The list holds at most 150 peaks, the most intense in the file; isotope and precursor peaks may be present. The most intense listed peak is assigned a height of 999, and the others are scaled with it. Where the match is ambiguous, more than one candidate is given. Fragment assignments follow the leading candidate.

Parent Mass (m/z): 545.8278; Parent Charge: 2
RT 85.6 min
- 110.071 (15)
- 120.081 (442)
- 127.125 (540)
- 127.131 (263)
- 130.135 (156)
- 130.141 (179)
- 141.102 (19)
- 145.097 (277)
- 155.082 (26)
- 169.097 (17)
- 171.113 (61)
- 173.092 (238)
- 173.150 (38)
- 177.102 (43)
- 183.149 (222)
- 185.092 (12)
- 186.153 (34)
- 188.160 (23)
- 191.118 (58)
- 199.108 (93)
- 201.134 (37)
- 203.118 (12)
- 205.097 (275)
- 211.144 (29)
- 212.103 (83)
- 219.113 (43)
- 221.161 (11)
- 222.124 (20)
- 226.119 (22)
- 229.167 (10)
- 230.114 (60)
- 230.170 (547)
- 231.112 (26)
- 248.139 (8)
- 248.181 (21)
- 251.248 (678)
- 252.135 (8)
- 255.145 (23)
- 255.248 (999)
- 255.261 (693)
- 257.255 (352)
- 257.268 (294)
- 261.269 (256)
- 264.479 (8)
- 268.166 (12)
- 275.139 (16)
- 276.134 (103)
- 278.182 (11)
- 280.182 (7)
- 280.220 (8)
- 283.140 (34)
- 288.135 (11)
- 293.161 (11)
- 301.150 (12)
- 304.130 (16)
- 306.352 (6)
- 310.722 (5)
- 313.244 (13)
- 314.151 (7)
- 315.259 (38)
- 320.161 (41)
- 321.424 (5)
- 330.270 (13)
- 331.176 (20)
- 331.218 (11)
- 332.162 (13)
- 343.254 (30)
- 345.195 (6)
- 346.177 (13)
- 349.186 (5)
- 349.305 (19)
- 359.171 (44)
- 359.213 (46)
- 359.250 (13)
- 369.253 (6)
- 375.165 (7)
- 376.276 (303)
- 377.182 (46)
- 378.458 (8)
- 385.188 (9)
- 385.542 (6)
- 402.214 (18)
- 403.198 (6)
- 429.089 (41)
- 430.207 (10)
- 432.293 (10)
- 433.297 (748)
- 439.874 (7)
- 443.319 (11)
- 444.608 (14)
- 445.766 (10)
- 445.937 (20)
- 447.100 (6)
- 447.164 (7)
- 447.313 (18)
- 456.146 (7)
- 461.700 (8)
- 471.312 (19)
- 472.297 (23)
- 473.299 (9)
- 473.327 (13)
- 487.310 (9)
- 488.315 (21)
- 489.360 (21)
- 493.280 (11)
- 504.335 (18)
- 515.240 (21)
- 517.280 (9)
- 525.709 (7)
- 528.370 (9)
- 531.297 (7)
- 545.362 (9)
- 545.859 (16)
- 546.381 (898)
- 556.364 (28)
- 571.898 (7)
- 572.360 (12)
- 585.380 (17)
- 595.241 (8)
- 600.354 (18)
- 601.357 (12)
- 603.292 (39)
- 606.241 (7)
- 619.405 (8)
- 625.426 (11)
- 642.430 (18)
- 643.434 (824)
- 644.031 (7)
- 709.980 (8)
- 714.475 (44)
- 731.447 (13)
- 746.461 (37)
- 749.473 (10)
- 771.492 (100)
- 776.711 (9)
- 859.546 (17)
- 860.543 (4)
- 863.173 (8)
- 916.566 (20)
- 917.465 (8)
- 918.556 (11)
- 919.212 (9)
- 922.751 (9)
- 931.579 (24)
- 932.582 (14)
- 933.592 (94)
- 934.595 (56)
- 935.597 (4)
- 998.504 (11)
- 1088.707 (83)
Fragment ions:
y1 +K(+229.16): 376.276
y2 +G: 433.297
y4 +PI: 643.434
y5 +A: 714.475
y6 +G: 771.492
y7 +F: 918.556
b2 +TA: 173.092
b3 +F: 320.161
b4 +G: 377.182
y1-NH3: 359.250
y3-H2O: 528.370
y4-H2O: 625.426
b2-H2O: 155.082
b4-H2O: 359.171
b5-H2O: 430.207
a2: 145.097
a4: 349.186
int(GAP): 226.119
int(PIG): 268.166
int(AFG): 276.134
Imm-F: 120.081
whole tag: 230.170
tag reporter: 127.125
tag reporter: 127.131
tag reporter: 130.135
tag reporter: 130.141
Call: TAFGAPIGK(+229.16) (99%)
Modified residues: a TMT 6/10/11-plex tag on K9
Calculated monoisotopic mass: 1089.6385 Da
Error: +2.3 ppm
Bond coverage: 6 of 8
Measured neutral mass: 1089.641 Da

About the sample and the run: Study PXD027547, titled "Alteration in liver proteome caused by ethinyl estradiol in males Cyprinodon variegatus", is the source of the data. Derived from Cyprinodon variegatus. Sample conditions: run type: fraction series; material: liver; sex: male; TMT mix: 5 ethinyl estradiol 100 ng/L pools and 5 solvent control (DMSO) pools; time: 7 days exposure. Digestion: trypsin. The experiment used LTQ Orbitrap Elite as its mass spectrometer.